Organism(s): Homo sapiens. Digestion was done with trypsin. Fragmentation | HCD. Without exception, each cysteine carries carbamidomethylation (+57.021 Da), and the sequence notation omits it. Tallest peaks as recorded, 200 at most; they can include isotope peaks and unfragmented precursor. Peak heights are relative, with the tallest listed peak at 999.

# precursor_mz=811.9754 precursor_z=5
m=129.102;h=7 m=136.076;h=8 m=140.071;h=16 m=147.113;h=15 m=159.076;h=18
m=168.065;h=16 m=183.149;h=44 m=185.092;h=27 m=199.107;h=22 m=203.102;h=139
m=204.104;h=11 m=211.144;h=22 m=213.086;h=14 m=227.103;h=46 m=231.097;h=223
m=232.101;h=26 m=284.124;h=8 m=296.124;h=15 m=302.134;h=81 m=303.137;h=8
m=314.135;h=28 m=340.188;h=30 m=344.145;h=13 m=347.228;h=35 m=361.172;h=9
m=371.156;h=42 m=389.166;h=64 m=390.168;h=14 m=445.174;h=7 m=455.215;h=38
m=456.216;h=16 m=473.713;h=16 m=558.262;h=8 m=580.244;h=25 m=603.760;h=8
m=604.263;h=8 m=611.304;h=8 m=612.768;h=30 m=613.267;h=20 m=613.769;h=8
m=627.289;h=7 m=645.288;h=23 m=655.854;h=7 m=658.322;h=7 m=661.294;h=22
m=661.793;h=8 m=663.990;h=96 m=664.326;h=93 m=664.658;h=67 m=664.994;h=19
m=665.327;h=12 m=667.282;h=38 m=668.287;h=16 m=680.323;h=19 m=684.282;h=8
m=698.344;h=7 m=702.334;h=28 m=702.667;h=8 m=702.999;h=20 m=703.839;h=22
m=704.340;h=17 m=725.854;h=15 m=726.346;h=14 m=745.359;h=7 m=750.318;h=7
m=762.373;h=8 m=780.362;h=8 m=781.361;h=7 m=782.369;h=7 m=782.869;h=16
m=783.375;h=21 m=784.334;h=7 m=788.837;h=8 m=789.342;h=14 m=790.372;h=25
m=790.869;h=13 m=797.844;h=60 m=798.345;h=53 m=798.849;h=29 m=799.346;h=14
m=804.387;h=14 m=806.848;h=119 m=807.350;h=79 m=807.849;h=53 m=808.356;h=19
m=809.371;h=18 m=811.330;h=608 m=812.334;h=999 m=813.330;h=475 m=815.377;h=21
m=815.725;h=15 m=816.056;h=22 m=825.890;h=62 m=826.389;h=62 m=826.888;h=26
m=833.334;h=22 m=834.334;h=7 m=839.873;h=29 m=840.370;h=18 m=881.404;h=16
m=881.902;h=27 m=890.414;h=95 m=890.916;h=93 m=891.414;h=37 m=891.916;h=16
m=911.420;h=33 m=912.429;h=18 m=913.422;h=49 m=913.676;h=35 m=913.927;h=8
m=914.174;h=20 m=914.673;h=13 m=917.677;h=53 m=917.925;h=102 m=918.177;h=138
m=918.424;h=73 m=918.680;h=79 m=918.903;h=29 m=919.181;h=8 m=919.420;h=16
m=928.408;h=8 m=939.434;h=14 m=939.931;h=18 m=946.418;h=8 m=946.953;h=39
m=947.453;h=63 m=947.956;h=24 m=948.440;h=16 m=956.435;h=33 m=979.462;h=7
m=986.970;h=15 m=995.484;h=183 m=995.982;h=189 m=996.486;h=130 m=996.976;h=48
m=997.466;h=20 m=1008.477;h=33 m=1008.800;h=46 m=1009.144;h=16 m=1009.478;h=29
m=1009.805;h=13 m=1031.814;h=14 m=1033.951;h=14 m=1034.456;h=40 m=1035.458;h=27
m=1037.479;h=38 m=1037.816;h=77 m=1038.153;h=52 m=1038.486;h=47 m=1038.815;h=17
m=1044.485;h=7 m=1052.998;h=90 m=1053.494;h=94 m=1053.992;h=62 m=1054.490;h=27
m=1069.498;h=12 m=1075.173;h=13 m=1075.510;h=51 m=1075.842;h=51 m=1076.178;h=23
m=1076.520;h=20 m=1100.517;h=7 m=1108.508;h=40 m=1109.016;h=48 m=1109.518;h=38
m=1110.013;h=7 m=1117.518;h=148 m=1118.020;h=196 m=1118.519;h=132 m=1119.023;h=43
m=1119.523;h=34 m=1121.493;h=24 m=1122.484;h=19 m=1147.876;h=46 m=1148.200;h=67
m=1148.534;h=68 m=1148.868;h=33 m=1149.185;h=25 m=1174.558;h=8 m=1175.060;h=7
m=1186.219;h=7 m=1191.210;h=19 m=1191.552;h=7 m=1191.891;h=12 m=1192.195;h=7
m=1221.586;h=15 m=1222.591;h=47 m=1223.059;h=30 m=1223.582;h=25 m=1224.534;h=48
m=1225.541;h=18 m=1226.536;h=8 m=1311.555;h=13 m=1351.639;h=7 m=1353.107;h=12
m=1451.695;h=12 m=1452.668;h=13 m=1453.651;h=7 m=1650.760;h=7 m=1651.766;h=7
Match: TEASPESMLSPSHGSNPIEDPLEAETQHKFEMSDSLK (99%)
Calculated mass: 4054.8412 Da | Precursor error: -0.1 ppm | Matched intensity: 53% | Backbone bonds with an ion: 23 of 36 | Organism: Homo sapiens | Precursor neutral mass: 4054.841 Da | Residues whose order the peaks leave open: T1-E2, P5-E6, S7-M8, P11-H13, G14-N16, P17-I18, T26-Q27, H28-K29, M32-D34, S35-L36
Fragment matches: y1-H2O 129.102, y1 147.113, int(AS) 159.076, int(PI-CO) 183.149, int(SP) 185.092, int(PE-CO) 199.107, a2 203.102, a2 isotope 204.104, int(PI) 211.144, b2-H2O 213.086, int(PE) 227.103, b2 231.097, b2 isotope 232.101, b3-H2O 284.124, int(SPE-H2O) 296.124, b3 302.134, b3 isotope 303.137, int(SPE) 314.135, int(PIE) 340.188, y3 347.228, a4 361.172, b4-H2O 371.156, b4 389.166, b4 isotope 390.168, int(PESM) 445.174, int(PIED) 455.215, int(PIED) isotope 456.216, int(PESML) 558.262, int(PSHGSN) 580.244, y10(2+) 611.304, int(PESMLS) 645.288, y17(3+) 663.990, y17(3+) isotope 664.326, y17(3+) 2nd isotope 664.658, y17(3+) 3rd isotope 664.994, y6 680.323, b7-H2O 684.282, y18(3+) 702.334, y18(3+) isotope 702.667, y18(3+) 2nd isotope 702.999, y12(2+) 725.854, y13(2+) 790.372, y13(2+) isotope 790.869, b16-H2O(2+) 797.844, b16-H2O(2+) isotope 798.345, b16-H2O(2+) 2nd isotope 798.849, b16-H2O(2+) 3rd isotope 799.346, b16(2+) 806.848, b16(2+) isotope 807.350, b16(2+) 2nd isotope 807.849, b16(2+) 3rd isotope 808.356, y7 809.371, y14(2+) 825.890, y14(2+) isotope 826.389, y14(2+) 2nd isotope 826.888, b8 833.334, b8 isotope 834.334, y15-H2O(2+) 881.404, y15-NH3(2+) 881.902, y15(2+) 890.414, y15(2+) isotope 890.916, y15(2+) 2nd isotope 891.414, y15(2+) 3rd isotope 891.916, a9 918.424, b9-H2O 928.408, b9 946.418, y16(2+) 946.953, y16(2+) isotope 947.453, y16(2+) 2nd isotope 947.956, y8 956.435, y17-NH3(2+) 986.970, y17(2+) 995.484, y17(2+) isotope 995.982, y17(2+) 2nd isotope 996.486, y27(3+) 1008.477, b20(2+) 1033.951, y28(3+) 1037.479, y28(3+) isotope 1037.816, y28(3+) 2nd isotope 1038.153, y28(3+) 3rd isotope 1038.486, y18-NH3(2+) 1044.485, y18(2+) 1052.998, y18(2+) isotope 1053.494, y18(2+) 2nd isotope 1053.992, y18(2+) 3rd isotope 1054.490, y29(3+) 1075.173, y19-H2O(2+) 1108.508, y19-H2O(2+) isotope 1109.016, y19-H2O(2+) 2nd isotope 1109.518, y19-H2O(2+) 3rd isotope 1110.013, y19(2+) 1117.518, y19(2+) isotope 1118.020, y19(2+) 2nd isotope 1118.519, y19(2+) 3rd isotope 1119.023, y31(3+) 1147.876, y31(3+) isotope 1148.200, y31(3+) 2nd isotope 1148.534, y31(3+) 3rd isotope 1148.868, y10 1221.586, y21(2+) 1222.591, y24(2+) 1351.639, y14 1650.760, y14 isotope 1651.766